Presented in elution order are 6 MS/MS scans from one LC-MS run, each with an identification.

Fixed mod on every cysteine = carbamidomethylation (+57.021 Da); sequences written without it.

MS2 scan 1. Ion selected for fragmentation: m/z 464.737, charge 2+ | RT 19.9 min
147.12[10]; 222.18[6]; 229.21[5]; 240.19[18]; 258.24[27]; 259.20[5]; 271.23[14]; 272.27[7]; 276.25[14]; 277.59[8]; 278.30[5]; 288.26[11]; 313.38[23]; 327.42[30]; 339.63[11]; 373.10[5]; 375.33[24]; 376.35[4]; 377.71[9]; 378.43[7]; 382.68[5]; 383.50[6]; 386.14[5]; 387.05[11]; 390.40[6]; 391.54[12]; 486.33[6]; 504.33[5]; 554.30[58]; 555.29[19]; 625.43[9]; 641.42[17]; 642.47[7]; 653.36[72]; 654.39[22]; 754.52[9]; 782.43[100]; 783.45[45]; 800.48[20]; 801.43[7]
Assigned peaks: 147.12 y1; 258.24 y2-H2O; 271.23 b2-NH3; 276.25 y2; 288.26 b2; 327.42 b5^2+; 375.33 y3; 376.35 y3 isotope; 390.40 y6-H2O^2+; 486.33 y4-H2O; 504.33 y4; 554.30 b4; 555.29 b4 isotope; 625.43 a5; 641.42 y5; 642.47 y5 isotope; 653.36 b5; 654.39 b5 isotope; 782.43 b6; 783.45 b6 isotope
ID: MRHEVEK
Posterior probability: 0.99
Molecular formula: C38H65N13O12S | Monoisotopic mass: 927.4596 Da

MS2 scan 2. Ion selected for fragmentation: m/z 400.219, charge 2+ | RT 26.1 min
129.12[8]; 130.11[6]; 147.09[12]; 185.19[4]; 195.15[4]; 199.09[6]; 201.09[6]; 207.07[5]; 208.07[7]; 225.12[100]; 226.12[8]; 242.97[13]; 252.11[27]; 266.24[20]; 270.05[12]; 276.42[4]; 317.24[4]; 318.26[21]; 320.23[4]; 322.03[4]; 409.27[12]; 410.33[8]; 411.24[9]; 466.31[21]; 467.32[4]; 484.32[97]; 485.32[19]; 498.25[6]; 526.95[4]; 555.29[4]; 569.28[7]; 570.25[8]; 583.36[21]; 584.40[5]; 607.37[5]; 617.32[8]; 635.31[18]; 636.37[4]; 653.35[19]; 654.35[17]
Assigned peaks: 129.12 y1-H2O; 147.09 y1; 199.09 b2-H2O; 242.97 y4^2+; 266.24 y2-H2O; 411.24 b4-H2O; 466.31 y4-H2O; 484.32 y4; 485.32 y4 isotope; 498.25 b5-H2O; 583.36 y5; 584.40 y5 isotope; 635.31 b6-H2O; 636.37 b6-H2O isotope; 653.35 b6
ID: ESVLSHK
Posterior probability: 0.90
Molecular formula: C34H58N10O12 | Monoisotopic mass: 798.4236 Da

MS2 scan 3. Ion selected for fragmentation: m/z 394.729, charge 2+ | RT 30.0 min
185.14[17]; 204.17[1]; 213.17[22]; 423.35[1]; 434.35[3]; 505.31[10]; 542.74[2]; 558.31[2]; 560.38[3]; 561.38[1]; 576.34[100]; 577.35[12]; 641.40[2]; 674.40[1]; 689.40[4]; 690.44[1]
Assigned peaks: 185.14 a2; 204.17 y2; 213.17 b2; 434.35 y4; 505.31 y5; 558.31 y6-H2O; 576.34 y6; 577.35 y6 isotope; 689.40 y7; 690.44 y7 isotope
ID: VLAATEGK
Posterior probability: 0.99
Molecular formula: C34H61N9O12 | Monoisotopic mass: 787.4440 Da

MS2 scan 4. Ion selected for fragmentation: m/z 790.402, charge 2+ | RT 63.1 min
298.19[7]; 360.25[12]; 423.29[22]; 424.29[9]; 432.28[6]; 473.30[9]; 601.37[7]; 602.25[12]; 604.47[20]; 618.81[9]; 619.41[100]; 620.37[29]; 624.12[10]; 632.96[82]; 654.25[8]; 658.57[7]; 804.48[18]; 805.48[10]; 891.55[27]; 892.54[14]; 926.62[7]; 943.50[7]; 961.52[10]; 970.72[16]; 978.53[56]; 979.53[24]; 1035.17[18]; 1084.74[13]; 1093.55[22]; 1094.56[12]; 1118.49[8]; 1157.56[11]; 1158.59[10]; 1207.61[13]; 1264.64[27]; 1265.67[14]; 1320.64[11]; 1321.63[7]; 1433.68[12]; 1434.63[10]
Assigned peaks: 298.19 b3-H2O; 423.29 y3; 601.37 y5-H2O; 602.25 b6; 604.47 y11^2+; 619.41 y5; 620.37 y5 isotope; 632.96 y12^2+; 804.48 y7; 805.48 y7 isotope; 891.55 y8; 892.54 y8 isotope; 943.50 b10-H2O; 961.52 b10 or y9-NH3; 978.53 y9; 979.53 y9 isotope; 1093.55 y10; 1094.56 y10 isotope; 1157.56 b12; 1158.59 b12 isotope; 1207.61 y11; 1264.64 y12; 1265.67 y12 isotope; 1320.64 b13; 1321.63 b13 isotope; 1433.68 b14; 1434.63 b14 isotope
ID: DSLGNDSSGKPVYLK
Posterior probability: 0.99
Molecular formula: C68H110N18O25 | Monoisotopic mass: 1578.7890 Da

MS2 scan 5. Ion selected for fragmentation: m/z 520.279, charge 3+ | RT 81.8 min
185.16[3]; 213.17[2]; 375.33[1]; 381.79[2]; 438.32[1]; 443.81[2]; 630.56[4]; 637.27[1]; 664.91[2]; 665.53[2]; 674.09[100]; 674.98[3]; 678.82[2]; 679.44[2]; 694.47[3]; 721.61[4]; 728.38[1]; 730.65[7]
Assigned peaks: 185.16 a2; 213.17 b2; 630.56 y11^2+; 664.91 y12-H2O^2+; 674.09 y12^2+; 694.47 y6; 721.61 y13-H2O^2+; 730.65 y13^2+
ID: VLSGEEHIGYVISR
Posterior probability: 0.90
Molecular formula: C69H111N19O22 | Monoisotopic mass: 1557.8151 Da

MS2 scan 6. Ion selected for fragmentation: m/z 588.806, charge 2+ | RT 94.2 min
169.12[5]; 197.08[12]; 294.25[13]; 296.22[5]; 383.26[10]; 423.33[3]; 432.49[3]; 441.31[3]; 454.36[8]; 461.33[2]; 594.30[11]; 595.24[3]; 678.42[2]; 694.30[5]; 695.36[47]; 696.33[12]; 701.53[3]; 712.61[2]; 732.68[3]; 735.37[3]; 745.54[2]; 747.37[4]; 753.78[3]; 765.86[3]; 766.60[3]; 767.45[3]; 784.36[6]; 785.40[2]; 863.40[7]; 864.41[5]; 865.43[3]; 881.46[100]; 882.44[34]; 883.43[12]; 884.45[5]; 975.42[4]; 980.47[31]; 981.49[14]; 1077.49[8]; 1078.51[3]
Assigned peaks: 169.12 a2; 197.08 b2; 294.25 y2; 296.22 b3; 423.33 y3; 441.31 y7^2+; 454.36 a4; 594.30 y5; 595.24 y5 isotope; 678.42 y6-NH3; 695.36 y6; 696.33 y6 isotope; 863.40 y7-H2O; 881.46 y7; 882.44 y7 isotope; 980.47 y8; 981.49 y8 isotope; 1077.49 y9; 1078.51 y9 isotope
ID: VPVWTGNEFK
Posterior probability: 0.99
Molecular formula: C56H81N13O15 | Monoisotopic mass: 1175.5975 Da

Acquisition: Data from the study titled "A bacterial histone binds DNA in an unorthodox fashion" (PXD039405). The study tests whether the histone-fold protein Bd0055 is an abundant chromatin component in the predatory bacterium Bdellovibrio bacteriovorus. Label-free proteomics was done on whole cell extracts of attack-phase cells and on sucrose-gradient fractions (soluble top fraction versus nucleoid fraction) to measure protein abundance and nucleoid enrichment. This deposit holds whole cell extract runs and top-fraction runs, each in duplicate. Conditions of this sample: organism: Bdellovibrio bacteriovorus; material: cells; extract: sucrose gradient top fraction (soluble cytosolic proteins); method: LTQ Orbitrap Velos, CID, 120 min stepped gradient. The proteins were cleaved with trypsin. Fragmented using CID. The fragment scans are low resolution (about ±0.5 m/z).